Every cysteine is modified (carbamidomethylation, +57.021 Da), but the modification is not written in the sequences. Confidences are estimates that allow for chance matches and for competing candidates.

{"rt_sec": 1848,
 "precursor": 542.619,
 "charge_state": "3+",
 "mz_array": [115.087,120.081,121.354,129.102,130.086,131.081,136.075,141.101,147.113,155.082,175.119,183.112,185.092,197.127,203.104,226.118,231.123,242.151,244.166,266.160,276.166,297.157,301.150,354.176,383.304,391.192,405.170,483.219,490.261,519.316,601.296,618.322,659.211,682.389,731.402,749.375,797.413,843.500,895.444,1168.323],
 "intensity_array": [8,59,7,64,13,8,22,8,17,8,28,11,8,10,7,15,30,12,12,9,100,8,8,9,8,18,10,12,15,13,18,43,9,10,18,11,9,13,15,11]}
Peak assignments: 120.08: immonium F; 175.12: y1; 226.12: int. PQ; 242.15: int. LQ; 266.16: b2; 276.17: y2; 301.15: y5-17(2+); 354.18: int. PQQ; 391.19: y3; 483.22: int. PQQE; 490.26: y4; 601.30: y5-17; 618.32: y5; 731.40: y6; 749.38: y12(2+); 895.44: b7
ID: KHPQQEFLQVDTR - 0.99
Formula: C71H112N22O22
Calculated mass: 1624.8322 Da
Cleavages seen: 8 of 12
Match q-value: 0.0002
Neutral mass: 1624.835 Da

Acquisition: Peptides were generated by digestion with trypsin. Setup: Q Exactive, HCD.